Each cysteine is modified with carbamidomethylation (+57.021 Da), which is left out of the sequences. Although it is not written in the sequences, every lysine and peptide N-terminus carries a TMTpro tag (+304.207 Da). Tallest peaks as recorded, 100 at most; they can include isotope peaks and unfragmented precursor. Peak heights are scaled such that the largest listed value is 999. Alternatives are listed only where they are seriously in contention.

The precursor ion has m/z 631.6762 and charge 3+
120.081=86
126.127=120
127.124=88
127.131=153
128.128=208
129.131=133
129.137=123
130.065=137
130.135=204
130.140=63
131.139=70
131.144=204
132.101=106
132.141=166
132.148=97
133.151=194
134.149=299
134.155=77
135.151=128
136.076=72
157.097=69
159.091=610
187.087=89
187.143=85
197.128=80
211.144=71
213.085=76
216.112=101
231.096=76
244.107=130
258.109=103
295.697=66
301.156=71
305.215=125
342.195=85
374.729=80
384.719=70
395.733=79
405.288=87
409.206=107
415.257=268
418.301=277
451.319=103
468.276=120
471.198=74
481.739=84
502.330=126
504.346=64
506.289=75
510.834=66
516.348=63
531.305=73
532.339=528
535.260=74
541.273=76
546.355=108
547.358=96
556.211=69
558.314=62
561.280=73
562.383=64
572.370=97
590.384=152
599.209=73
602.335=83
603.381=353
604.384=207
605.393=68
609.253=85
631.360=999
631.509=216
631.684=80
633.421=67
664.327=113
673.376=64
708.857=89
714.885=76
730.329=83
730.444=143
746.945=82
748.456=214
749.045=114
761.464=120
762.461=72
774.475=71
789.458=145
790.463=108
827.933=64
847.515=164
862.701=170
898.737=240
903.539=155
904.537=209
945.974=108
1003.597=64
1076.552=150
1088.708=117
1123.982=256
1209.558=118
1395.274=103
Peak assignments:
| m/z | ion |
|---|---|
| 561.280 | y4+ |
| 418.301 | b1+ |
| 590.384 | b3+ |
| 748.456 | b5+ |
| 847.515 | b6+ |
| 904.537 | b7+ |
| 1003.597 | b8+ |
| 572.370 | b3-H2O+ |
| 730.444 | b5-H2O+ |
| 562.383 | a3+ |
| 159.091 | Imm-W |
| 305.215 | intact tag |
| 126.127 | tag reporter |
| 127.124 | tag reporter |
| 127.131 | tag reporter |
| 128.128 | tag reporter |
| 129.131 | tag reporter |
| 129.137 | tag reporter |
| 130.135 | tag reporter |
| 130.140 | tag reporter |
| 131.139 | tag reporter |
| 131.144 | tag reporter |
| 132.141 | tag reporter |
| 132.148 | tag reporter |
| 133.151 | tag reporter |
| 134.149 | tag reporter |
| 134.155 | tag reporter |
| 135.151 | tag reporter |
Likeliest peptide: LTAASVGVQGSGWGWL 99%
Mods: only the fixed ones; Molecular formula: C81[13C]7H134N20[15N]2O24; Monoisotopic mass: 1892.0117 Da; Precursor error: -2.6 ppm; Share of listed intensity explained: 34%; Source protein: Superoxide dismutase [Mn], mitochondrial (SOD2, P04179); Location: 135-150; Neutral mass: 1892.007 Da; Peptide ends: one end was not made by the enzyme; Stretches of unproven order: T2-A3, A4-S5, Q9-G12, W13-L16

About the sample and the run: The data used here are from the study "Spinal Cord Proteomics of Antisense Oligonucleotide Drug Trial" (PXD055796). Derived from Homo sapiens. Conditions of this sample: run type: fraction series; material: spinal cord tissue; extract: high-pH reversed-phase peptide fraction; fraction: 23. Proteins were proteolysed with trypsin. MS instrument: Orbitrap Astral | fragmentation: HCD.